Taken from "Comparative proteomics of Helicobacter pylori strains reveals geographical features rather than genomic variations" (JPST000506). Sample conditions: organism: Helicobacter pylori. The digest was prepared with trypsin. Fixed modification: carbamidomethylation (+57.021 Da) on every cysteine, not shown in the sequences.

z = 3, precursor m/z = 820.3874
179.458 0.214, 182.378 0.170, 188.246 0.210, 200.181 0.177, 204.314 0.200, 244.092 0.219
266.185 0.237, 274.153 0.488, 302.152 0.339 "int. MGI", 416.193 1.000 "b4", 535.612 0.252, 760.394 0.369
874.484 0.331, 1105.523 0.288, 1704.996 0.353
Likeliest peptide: NMGIISSQTNNGAMNGFGVQAGYK (confidence 0.60); else something else (confidence 0.40)